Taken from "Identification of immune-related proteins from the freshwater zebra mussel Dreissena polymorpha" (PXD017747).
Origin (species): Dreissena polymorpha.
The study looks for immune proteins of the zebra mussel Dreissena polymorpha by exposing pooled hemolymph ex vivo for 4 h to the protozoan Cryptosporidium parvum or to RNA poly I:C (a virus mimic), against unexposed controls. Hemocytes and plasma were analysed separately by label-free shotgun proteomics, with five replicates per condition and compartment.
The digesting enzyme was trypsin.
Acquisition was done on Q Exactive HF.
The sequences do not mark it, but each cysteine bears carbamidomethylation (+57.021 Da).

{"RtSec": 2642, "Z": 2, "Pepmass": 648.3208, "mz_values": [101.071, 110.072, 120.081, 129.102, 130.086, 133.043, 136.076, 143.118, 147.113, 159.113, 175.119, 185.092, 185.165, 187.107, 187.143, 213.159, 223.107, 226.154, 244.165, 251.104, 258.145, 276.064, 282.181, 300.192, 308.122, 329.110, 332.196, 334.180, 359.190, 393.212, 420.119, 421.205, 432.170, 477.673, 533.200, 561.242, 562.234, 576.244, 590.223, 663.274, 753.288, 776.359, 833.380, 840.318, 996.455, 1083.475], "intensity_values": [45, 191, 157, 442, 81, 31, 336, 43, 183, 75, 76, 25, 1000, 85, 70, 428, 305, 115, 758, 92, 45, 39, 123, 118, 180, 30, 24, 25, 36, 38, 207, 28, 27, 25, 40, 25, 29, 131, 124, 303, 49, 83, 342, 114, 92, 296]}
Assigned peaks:
mz,ion
147.113,y(1)
244.165,y(2)
359.190,y(3)
576.244,y(5)
663.274,y(6)
776.359,y(7)
833.380,y(8)
1083.475,y(10)
213.159,b(2)
300.192,b(3)
129.102,y(1)-H2O
130.086,y(1)-NH3
226.154,y(2)-H2O
282.181,b(3)-H2O
185.165,a(2)
159.113,VS-CO internal
187.107,VS internal
223.107,SY-CO internal
251.104,SY internal
258.145,GIS internal
276.064,CD internal
308.122,SYG internal
420.119,SGCD internal
421.205,SYGI internal
133.043,imm(C(cam))
136.076,imm(Y)
Best hit: LVSYGISGCDPK, probability 0.99
Modifications: only the fixed ones | Theoretical neutral mass: 1294.6227 Da | Error: +3.3 ppm | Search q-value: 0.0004 | Protein match: Mitochondrial 3-ketoacyl-coa thiolase (DPMN_008950, A0A9D4N0A8) | Location: 282-293 | Measured neutral mass: 1294.627 Da | Residues whose order the peaks leave open: L1-V2, G8-C9